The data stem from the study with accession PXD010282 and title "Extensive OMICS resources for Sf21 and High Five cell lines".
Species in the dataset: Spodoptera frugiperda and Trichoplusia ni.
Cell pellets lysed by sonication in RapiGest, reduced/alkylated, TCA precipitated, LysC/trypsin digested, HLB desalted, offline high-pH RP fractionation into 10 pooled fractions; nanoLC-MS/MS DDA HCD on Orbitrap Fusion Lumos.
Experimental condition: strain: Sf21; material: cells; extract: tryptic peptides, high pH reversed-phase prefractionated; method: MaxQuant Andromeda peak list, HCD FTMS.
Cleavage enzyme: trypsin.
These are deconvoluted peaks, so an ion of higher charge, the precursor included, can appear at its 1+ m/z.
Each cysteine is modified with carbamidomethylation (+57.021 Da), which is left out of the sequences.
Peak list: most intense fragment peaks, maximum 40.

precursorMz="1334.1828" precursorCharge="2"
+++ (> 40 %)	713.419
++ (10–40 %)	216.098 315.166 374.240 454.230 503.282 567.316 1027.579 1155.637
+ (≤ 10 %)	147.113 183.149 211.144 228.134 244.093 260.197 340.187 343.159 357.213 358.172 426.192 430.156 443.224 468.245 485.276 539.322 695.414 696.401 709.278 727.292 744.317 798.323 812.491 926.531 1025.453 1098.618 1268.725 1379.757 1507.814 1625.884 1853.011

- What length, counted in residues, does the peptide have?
  Length: 26 residues.

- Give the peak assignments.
  y1 (147.11), PI-CO internal (183.15), PI internal (211.14), b2 (216.10), VQ internal (228.13), QD internal (244.09), y2 (260.20), b3 (315.17), PIE internal (340.19), VQD internal (343.16), y3-NH3 (357.21), TQQ internal (358.17), y3 (374.24), QDGE internal (430.16), b4 (443.22), PIEN internal (454.23), y4-H2O (485.28), y4 (503.28), PIENI internal (567.32), y6-H2O (695.41), y6 (713.42), b7-NH3 (727.29), b7 (744.32), b8-NH3 (798.32), y7 (812.49), y8 (926.53), b11-NH3 (1025.45), y9 (1027.58), y10 (1098.62), y11 (1155.64), y12 (1268.73), y13-NH3 (1379.76), y14-NH3 (1507.81), y15 (1625.88), y18 (1853.01)

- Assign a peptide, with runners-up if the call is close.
  TNVQDGEAGGITQQIGATNVPIENIK
Chance of being right: 0.99